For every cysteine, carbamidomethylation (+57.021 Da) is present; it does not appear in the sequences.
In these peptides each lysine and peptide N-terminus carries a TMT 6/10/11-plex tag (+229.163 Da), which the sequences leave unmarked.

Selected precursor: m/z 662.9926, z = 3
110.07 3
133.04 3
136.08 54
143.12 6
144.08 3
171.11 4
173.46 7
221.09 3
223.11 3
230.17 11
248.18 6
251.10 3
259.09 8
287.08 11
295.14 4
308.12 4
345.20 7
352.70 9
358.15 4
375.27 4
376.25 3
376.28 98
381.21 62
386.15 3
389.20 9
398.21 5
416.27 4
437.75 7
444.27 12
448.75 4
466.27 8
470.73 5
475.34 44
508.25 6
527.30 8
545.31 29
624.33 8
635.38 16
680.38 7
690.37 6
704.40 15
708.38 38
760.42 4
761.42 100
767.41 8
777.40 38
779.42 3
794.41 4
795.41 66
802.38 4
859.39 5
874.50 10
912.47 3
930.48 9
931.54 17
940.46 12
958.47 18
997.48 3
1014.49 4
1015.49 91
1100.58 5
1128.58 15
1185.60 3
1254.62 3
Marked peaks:
- 376.28: y1 +K
- 475.34: y2 +V
- 635.38: y3 +C
- 802.38: y4 +S(+79.97)
- 859.39: y5 +G
- 345.20: b1 +D
- 444.27: b2 +V
- 545.31: b3 +T
- 708.38: b4 +Y
- 795.41: b5 +S
- 958.47: b6 +Y
- 1015.49: b7 +G
- 1128.58: b8 +L
- 1185.60: b9 +G
- 704.40: y4-98
- 352.70: y4-98^2
- 761.42: y5-98
- 381.21: y5-98^2
- 874.50: y6-98
- 437.75: y6-98^2
- 466.27: y7-98^2
- 527.30: b3-18
- 690.37: b4-18
- 777.40: b5-18
- 940.46: b6-18
- 997.48: b7-18
- 1254.62: b10-98
- 416.27: a2
- 680.38: a4
- 767.41: a5
- 930.48: a6
- 1100.58: a8
- 143.12: int(GL-28)
- 171.11: int(GL)
- 221.09: int(YG)
- 223.11: int(YS-28)
- 251.10: int(YS)
- 308.12: int(SYG)
- 133.04: immonium C(cam)
- 136.08: immonium Y
- 230.17: tag ion
Candidates:
1. DVTYSYGLGS(+79.97)CVK	0.99
Modifications: phosphorylation on S10; Molecular formula: C79[13C]8H138N17[15N]2O29PS; Mass error: -0.8 ppm; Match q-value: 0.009; From protein: Outer dense fiber protein 1 (ODF1, Q14990); Residues: 185-197; Neutral mass: 1985.956 Da; Order taken from the database: none

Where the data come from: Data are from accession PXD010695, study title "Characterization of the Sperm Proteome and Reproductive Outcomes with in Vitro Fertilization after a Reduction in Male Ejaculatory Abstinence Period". The sample derives from Homo sapiens. Digestion of the proteins employed trypsin. Spectra from Orbitrap Fusion, fragmentation method HCD.